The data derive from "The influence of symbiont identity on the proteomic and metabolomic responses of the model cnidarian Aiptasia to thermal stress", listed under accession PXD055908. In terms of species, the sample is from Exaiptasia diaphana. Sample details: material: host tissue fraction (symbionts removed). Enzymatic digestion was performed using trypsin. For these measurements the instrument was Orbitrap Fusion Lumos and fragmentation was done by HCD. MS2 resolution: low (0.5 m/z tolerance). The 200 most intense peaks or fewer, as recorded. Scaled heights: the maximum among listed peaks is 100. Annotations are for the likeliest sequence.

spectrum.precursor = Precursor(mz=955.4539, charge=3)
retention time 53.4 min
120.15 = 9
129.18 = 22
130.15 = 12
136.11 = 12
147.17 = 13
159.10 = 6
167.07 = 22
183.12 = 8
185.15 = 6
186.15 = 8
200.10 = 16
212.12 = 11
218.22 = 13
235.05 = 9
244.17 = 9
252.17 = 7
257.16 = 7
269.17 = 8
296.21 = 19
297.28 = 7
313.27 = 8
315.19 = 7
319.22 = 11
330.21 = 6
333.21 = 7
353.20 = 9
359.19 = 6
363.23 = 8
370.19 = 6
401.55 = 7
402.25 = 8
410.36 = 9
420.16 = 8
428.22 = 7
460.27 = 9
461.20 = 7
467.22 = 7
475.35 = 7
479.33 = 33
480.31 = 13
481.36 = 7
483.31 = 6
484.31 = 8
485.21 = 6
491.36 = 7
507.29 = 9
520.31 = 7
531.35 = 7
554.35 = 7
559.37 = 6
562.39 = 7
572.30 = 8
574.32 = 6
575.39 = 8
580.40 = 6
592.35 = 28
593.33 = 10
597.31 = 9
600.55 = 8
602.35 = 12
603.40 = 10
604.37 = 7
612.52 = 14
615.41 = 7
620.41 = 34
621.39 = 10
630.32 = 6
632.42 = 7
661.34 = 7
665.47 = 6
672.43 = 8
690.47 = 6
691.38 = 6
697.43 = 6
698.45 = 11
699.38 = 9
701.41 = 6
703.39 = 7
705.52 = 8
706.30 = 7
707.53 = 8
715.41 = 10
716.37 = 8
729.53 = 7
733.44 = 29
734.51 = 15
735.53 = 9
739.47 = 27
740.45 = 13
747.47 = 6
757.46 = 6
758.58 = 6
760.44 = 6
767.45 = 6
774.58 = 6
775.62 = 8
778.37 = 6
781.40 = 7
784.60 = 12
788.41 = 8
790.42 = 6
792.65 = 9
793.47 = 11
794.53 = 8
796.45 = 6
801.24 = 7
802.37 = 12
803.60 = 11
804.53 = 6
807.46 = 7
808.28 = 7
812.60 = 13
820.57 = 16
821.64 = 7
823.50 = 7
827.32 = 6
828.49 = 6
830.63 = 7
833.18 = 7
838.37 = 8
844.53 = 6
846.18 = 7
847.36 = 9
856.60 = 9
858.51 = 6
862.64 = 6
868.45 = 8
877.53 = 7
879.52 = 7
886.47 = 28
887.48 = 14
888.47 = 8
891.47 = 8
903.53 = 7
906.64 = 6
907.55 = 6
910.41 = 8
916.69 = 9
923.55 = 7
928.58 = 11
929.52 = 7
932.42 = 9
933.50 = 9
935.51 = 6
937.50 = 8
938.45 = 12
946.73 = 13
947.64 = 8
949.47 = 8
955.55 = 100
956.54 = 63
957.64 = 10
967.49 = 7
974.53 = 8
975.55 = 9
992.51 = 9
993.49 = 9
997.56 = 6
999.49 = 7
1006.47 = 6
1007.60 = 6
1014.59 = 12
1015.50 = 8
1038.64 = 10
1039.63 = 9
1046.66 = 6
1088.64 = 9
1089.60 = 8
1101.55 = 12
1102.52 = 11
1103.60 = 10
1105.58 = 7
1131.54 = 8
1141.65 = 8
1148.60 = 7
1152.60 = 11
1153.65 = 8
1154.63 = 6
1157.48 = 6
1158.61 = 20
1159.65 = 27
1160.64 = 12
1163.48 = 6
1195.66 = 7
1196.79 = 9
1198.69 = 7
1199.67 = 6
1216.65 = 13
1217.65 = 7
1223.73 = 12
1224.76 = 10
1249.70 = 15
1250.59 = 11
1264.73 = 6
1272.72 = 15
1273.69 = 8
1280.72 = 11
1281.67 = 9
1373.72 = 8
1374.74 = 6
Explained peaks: 147.17 is y1+; 218.22 is y2+; 319.22 is y3+; 479.33 is y4+; 592.35 is y5+; 739.47 is y6+; 886.47 is y7+; 1014.59 is y8+; 1101.55 is y9+; 1158.61 is y10+; 1272.72 is y11+; 1373.72 is y12+; 296.21 is b2+; 353.20 is b3+; 507.29 is b5+; 620.41 is b6+; 733.44 is b7+; 820.57 is b8+; 967.49 is b9+; 1038.64 is b10+; 1152.60 is b11+; 1223.73 is b12+; 612.52 is b12++; 1280.72 is b13+; 129.18 is y1-H2O+; 574.32 is y5-H2O+; 575.39 is y5-NH3+; 997.56 is y8-NH3+; 1141.65 is y10-NH3+; 602.35 is b6-H2O+; 715.41 is b7-H2O+; 167.07 is a1+; 120.15 is imm. F; 480.31 is y4+ M+1; 593.33 is y5+ M+1; 621.39 is b6+ M+1; 734.51 is b7+ M+1; 740.45 is y6+ M+1; 887.48 is y7+ M+1; 1015.50 is y8+ M+1; 1153.65 is b11+ M+1; 1224.76 is b12+ M+1; 1281.67 is b13+ M+1; 1374.74 is y12+ M+1
What it could be:
#1 H(cam)TGPGILSM(ox)ANAGPNTNGSQFFIC(cam)TAK - weak
#2 (cam)-HTGPGILSM(ox)ANAGPNTNGSQFFIC(cam)TAK - very weak
Precursor neutral mass: 2863.340 Da